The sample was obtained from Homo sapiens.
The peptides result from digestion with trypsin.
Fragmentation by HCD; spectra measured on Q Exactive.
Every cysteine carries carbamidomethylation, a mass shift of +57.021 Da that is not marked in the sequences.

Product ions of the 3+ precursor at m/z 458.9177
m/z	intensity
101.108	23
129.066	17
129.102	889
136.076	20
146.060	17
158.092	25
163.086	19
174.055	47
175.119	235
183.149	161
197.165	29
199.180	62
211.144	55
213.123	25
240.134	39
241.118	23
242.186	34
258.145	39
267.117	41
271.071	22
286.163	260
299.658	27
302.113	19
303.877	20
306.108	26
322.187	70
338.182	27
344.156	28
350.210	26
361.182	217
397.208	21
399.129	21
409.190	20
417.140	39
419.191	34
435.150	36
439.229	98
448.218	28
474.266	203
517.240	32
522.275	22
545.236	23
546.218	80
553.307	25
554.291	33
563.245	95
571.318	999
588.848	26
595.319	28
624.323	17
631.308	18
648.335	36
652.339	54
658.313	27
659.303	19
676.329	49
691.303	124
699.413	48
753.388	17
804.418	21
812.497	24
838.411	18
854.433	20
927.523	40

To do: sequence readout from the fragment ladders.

For the precursor at m/z 458.9177 in charge state 3+, the neutral mass is 1373.731 Da.

y ions, from the C-terminus, starting at water plus a proton (19.018):
y1 175.119: +156.101 = R
y ion 361.182: +186.063 = possibly W, or A + D, or E + G (order not shown)
y ion 474.266: +113.084 = L/I
y ion 571.318: +97.052 = P
y ion 699.413: +128.095 = K
y ion 812.497: +113.084 = L/I
y ion 927.523: +115.026 = D
Whole peptide (MH+) minus the last y ion: 447.22 = a stretch of undetermined residues

b series, N-terminal end first, starting from the mass of a proton (1.007):
b2 258.145: +257.138 = possibly E + K, or R + T (order not shown)
b3 448.218: +190.073 = W(+3.99)
b4 563.245: +115.027 = D
b5 676.329: +113.084 = L/I
b6 804.418: +128.089 = K

What the steps support is [gap 257.138]W[Trp->Kynurenin]DLKPL[gap 186.063]R; they leave the rest open. I and L are not distinguished.

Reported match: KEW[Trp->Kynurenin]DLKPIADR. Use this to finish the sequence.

257.138: KE, 257.138 by calculation
186.063: AD, 186.064 by calculation
The whole peptide comes to 1373.730 Da, against 1373.731 measured.

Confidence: 90%
Interpreted peaks:
175.119  y1
361.182  y3
474.266  y4
571.318  y5
286.163  y5++
699.413  y6
350.210  y6++
812.497  y7
927.523  y8
258.145  b2
448.218  b3
563.245  b4
676.329  b5
804.418  b6
158.092  y1-NH3
344.156  y3-NH3
553.307  y5-H2O
554.291  y5-NH3
240.134  b2-H2O
241.118  b2-NH3
545.236  b4-H2O
546.218  b4-NH3
658.313  b5-H2O
659.303  b5-NH3
101.108  a1
648.335  a5
183.149  int PI-CO
211.144  int PI
242.186  int LK
306.108  int W[Trp->Kynurenin]D
397.208  int PIAD
417.140  int EW[Trp->Kynurenin]D-H2O
419.191  int W[Trp->Kynurenin]DL
435.150  int EW[Trp->Kynurenin]D